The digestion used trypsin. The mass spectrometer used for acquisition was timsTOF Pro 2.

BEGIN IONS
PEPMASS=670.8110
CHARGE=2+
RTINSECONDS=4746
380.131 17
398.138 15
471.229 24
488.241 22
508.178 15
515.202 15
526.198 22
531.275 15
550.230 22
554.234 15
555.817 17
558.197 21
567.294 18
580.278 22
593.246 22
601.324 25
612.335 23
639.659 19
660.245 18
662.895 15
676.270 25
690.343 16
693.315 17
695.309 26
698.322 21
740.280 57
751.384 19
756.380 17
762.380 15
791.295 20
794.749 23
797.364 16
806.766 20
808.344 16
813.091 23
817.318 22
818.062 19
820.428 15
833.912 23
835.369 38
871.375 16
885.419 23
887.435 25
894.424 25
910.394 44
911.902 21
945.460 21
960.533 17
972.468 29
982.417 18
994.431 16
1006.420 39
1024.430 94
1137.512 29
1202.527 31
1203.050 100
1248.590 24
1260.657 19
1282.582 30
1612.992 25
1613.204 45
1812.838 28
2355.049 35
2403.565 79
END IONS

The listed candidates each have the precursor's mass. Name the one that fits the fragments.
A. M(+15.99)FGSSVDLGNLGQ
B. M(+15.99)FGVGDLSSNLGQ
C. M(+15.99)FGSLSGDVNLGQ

M(+15.99)FGSSVDLGNLGQ, candidate A. For the b and y ions, the match counts are 6 for A, 3 for B and 3 for C.

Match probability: 0.99
Marked peaks: y5 (488.241), y6 (601.324), b7 (740.280), b9 (910.394), b10 (1024.430), b11 (1137.512), y9-NH3 (885.419), b5-H2O (508.178), b10-H2O (1006.420)